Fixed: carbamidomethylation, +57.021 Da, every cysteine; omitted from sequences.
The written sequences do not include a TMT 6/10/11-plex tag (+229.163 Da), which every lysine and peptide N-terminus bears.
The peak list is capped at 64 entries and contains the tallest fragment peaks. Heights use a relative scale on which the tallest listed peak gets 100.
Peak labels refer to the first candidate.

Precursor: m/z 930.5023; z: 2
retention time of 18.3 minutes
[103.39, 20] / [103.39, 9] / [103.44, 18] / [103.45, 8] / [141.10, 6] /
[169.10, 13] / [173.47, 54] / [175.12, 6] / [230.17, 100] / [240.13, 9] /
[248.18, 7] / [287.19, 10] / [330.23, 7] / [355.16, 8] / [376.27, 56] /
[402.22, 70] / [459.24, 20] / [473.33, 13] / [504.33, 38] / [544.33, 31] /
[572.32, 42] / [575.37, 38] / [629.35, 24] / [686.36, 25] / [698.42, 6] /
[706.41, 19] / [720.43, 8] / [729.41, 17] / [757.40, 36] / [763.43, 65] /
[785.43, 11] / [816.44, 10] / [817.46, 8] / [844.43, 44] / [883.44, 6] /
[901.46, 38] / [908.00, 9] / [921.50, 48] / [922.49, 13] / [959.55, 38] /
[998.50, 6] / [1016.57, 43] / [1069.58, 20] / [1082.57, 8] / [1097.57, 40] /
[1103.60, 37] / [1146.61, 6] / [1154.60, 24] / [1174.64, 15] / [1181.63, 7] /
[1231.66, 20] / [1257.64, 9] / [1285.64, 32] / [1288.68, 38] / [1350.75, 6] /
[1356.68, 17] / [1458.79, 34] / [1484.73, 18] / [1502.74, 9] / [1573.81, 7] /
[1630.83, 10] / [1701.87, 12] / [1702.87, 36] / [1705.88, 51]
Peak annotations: 376.27 (y1) | 504.33 (y2) | 575.37 (y3) | 706.41 (y4) | 763.43 (y5) | 959.55 (y7) | 1016.57 (y8) | 1103.60 (y9) | 1174.64 (y10) | 1231.66 (y11) | 1288.68 (y12) | 1458.79 (y14) | 1573.81 (y15) | 287.19 (b1) | 402.22 (b2) | 459.24 (b3) | 572.32 (b4) | 629.35 (b5) | 686.36 (b6) | 757.40 (b7) | 844.43 (b8) | 901.46 (b9) | 998.50 (b10) | 1097.57 (b11) | 1154.60 (b12) | 1285.64 (b13) | 1356.68 (b14) | 1484.73 (b15) | 883.44 (b9-H2O) | 544.33 (a4) | 729.41 (a7) | 816.44 (a8) | 1069.58 (a11) | 1257.64 (a13) | 921.50 (precursor-H2O 2+) | 230.17 (tag ion)
Sequence: GDGLGGASGPVGMAQK
Reliability: very high, 99%
Monoisotopic mass: 1858.9977 Da
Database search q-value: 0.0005
Source protein: G-patch domain-containing protein (CTHT_0041140, G0SA63)
Residues: 1113-1128
Species: Chaetomium thermophilum
Observed mass: 1858.990 Da
Residues the ladder does not order: none

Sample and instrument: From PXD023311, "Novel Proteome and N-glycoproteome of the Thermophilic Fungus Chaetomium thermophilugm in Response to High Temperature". Taxonomy: Thermochaetoides thermophila. Digestion enzyme: trypsin. For these measurements the instrument was Q Exactive Plus and fragmentation was done by HCD.